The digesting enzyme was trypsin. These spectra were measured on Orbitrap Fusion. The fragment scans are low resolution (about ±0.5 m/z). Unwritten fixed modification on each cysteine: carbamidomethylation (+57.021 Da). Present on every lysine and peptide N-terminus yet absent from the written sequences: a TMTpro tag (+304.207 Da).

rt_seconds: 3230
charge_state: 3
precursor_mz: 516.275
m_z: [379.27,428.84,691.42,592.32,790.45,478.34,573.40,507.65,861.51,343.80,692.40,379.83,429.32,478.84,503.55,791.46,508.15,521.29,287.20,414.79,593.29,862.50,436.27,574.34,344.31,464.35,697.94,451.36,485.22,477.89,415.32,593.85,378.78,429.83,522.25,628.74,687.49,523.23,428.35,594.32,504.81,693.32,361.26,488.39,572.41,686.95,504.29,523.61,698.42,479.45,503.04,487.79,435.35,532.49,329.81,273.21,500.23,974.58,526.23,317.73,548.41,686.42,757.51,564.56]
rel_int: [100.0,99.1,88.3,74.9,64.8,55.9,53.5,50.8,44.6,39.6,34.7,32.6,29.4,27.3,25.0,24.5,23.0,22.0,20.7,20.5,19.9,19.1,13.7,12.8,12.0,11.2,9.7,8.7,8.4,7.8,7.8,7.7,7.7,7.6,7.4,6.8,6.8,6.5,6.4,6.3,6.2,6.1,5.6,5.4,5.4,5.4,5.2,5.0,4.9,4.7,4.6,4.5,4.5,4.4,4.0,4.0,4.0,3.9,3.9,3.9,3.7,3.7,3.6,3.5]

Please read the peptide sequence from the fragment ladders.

The precursor at m/z 516.275 with charge 3+ has a neutral mass of 1545.803 Da.

In the y series, reading runs from the C-terminus and begins at water plus a proton (19.018):
y(n) 361.26: +342.24 = a gap consistent with R + W
y(n) 521.29: +160.03 = C(+57.02)
y(n) 592.32: +71.03 = A
y(n) 691.42: +99.10 = V
y(n) 790.45: +99.03 = V
y(n) 861.51: +71.06 = A
y(n) 974.58: +113.07 = L/I
MH+ minus the last y ion: 572.23 = a gap consistent with H + M, after taking off the terminal +304.21

Reading the b ions from the N-terminus, with a proton (1.007) as the start:
b1 436.27: +435.26 = M with the terminal +304.21
b2 573.40: +137.13 = H
b3 686.42: +113.02 = L/I
b4 757.51: +71.09 = A

What the steps support is MHLAVVAC{342.24}; they leave the rest open. L stands for leucine or isoleucine, which have the same mass.

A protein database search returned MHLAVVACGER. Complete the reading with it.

Gap 342.24 -> GER (342.165)
Calculated mass 1545.808 Da; observed 1545.803 Da.

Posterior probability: 0.99
Peak labels: 287.20 = y2-NH3 or b2++; 343.80 = b3++; 361.26 = y3; 379.27 = b4++; 428.84 = b5++; 436.27 = b1; 478.34 = b6++; 487.79 = y9++; 504.29 = y4-NH3; 521.29 = y4; 522.25 = y4 13C; 573.40 = b2; 574.34 = b2 13C; 592.32 = y5; 593.29 = y5 13C; 593.85 = b8++; 686.42 = b3; 686.95 = b10++; 691.42 = y6; 692.40 = y6 13C; 757.51 = b4; 790.45 = y7; 791.46 = y7 13C; 861.51 = y8; 862.50 = y8 13C; 974.58 = y9